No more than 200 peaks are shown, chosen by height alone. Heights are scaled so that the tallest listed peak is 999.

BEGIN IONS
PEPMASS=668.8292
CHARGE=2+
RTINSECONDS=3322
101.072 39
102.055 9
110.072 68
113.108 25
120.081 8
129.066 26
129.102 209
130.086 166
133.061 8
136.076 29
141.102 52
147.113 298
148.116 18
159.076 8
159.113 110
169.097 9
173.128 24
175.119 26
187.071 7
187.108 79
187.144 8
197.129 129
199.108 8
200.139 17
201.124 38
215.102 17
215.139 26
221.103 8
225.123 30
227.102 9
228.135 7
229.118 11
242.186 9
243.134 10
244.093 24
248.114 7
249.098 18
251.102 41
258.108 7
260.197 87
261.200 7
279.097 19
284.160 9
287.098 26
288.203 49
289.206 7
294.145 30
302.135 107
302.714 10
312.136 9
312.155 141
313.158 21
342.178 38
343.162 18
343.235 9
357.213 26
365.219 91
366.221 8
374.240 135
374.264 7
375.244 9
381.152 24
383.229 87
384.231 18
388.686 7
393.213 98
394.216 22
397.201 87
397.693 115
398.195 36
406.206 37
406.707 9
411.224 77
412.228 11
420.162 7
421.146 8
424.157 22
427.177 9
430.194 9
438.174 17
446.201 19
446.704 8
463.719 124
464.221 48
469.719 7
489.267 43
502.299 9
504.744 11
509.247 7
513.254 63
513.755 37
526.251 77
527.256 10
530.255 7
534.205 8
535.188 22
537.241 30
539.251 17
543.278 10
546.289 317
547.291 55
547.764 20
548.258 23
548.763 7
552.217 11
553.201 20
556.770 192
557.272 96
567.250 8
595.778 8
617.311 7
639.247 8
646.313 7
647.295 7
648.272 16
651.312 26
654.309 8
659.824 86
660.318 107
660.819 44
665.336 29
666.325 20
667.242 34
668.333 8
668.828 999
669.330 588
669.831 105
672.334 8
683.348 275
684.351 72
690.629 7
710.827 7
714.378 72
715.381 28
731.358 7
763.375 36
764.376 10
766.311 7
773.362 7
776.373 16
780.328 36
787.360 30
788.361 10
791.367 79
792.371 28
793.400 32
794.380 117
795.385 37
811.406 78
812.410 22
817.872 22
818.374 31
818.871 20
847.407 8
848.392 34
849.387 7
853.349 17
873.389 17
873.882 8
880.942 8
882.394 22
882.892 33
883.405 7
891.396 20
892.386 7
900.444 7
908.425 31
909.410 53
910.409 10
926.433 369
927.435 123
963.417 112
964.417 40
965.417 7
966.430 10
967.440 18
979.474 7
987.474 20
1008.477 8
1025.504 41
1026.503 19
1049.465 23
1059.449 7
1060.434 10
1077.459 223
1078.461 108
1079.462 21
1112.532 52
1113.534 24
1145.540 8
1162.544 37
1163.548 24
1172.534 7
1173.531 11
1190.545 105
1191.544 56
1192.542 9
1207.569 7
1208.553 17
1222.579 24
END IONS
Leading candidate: [Gln->pyro-Glu]-QISVDQHGDNLK
Chance of being right: 0.99
Mods: cyclisation to pyroglutamate on the N-terminus | Molecular formula: C56H89N17O21 | Calculated mass: 1335.6419 Da | Matched intensity: 85% | Protein match: Keratin, type II cytoskeletal 4 (KRT4, P19013) | Protein positions: 338-349 | Protein's organism: Homo sapiens | Precursor neutral mass: 1335.644 Da
Labelled peaks: 101.072 Q immonium, 110.072 H immonium, 129.102 y1-H2O, 130.086 y1-NH3, 147.113 y1, 148.116 y1+i, 159.113 SV-CO internal, 169.097 SV-H2O internal, 173.128 IS-CO internal, 187.108 SV internal, 197.129 a2, 200.139 NL-CO internal, 201.124 IS internal, 215.102 VD internal, 225.123 b2, 228.135 NL internal, 242.186 y2-H2O, 244.093 DQ internal, 260.197 y2, 261.200 y2+i, 284.160 a3, 287.098 GDN internal, 294.145 b3-H2O, 302.135 SVD internal, 312.155 b3, 313.158 b3+i, 342.178 y6^2, 343.162 VDQ internal, 357.213 y3-NH3, 374.240 y3, 375.244 y3+i, 381.152 DQH internal, 383.229 a4, 384.231 a4+i, 393.213 b4-H2O, 394.216 b4-H2O+i, 397.201 y7-H2O^2, 397.693 y7-NH3^2, 398.195 y7-NH3^2+i, 406.206 y7^2, 406.707 y7^2+i, 411.224 b4, 412.228 b4+i, 424.157 HGDN internal, 430.194 SVDQ internal, 438.174 DQHG internal, 463.719 y8^2, 464.221 y8^2+i, 489.267 y4, 504.744 y9-NH3^2, 513.254 y9^2, 513.755 y9^2+i, 526.251 b5, 527.256 b5+i, 546.289 y5, 547.291 y5+i, 547.764 y10-H2O^2, 548.258 y10-NH3^2, 548.763 y10-NH3^2+i, 556.770 y10^2, 557.272 y10^2+i, 595.778 b11^2, 654.309 b6, 659.824 p-H2O^2, 660.318 p-NH3^2, 660.819 p-NH3^2+i, 665.336 y6-H2O, 666.325 y6-NH3, 668.828 p^2, 669.330 p^2+i, 669.831 p^2+2i, 683.348 y6, 684.351 y6+i, 763.375 a7, 764.376 a7+i, 773.362 b7-H2O, 791.367 b7, 792.371 b7+i, 793.400 y7-H2O, 794.380 y7-NH3, 795.385 y7-NH3+i, 811.406 y7, 812.410 y7+i, 848.392 b8, 908.425 y8-H2O, 909.410 y8-NH3, 910.409 y8-NH3+i, 926.433 y8, 927.435 y8+i, 963.417 b9, 964.417 b9+i, 965.417 b9+2i, 1008.477 y9-NH3, 1025.504 y9, 1026.503 y9+i, 1049.465 a10, 1059.449 b10-H2O, 1060.434 b10-NH3, 1077.459 b10, 1078.461 b10+i, 1079.462 b10+2i, 1112.532 y10, 1113.534 y10+i, 1162.544 a11, 1163.548 a11+i, 1172.534 b11-H2O, 1173.531 b11-H2O+i, 1190.545 b11, 1191.544 b11+i, 1192.542 b11+2i

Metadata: Source species: Homo sapiens. Sample conditions: material: saliva; clinical group: healthy; fraction: 6. These are HCD spectra.